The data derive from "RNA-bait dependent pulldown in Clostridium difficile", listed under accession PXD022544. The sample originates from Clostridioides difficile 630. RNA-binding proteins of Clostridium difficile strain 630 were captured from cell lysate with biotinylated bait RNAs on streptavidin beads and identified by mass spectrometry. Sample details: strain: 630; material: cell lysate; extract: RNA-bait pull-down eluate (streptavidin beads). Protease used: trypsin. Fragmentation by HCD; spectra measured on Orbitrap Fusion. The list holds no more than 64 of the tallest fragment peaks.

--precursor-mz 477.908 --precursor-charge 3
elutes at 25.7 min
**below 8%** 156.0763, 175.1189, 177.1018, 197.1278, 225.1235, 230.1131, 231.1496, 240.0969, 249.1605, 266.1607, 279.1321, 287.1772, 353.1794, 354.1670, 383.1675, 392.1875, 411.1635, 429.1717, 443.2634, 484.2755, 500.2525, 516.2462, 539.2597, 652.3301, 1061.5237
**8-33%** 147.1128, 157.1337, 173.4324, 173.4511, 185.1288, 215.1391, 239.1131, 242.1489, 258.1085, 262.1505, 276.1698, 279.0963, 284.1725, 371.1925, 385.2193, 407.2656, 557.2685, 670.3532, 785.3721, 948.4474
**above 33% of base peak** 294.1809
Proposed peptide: IQELYDLGDTHK 0.99
Formula: C63H98N16O22 | Monoisotopic mass: 1430.7042 Da | Matched intensity: 40% | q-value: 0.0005 | Protein's organism: Clostridioides difficile | Neutral mass: 1430.702 Da | Residues the ladder does not order: I1-Q2
Fragment matches: {"y1": 147.1128, "b2-NH3": 225.1235, "b2": 242.1489, "y2-H2O": 266.1607, "y2": 284.1725, "b3-H2O": 353.1794, "b3-NH3": 354.1670, "b3": 371.1925, "y3": 385.2193, "internal GDTH": 411.1635, "b4": 484.2755, "y4": 500.2525, "y5-H2O": 539.2597, "y5": 557.2685, "y6": 670.3532, "y7": 785.3721, "y8": 948.4474, "y9": 1061.5237}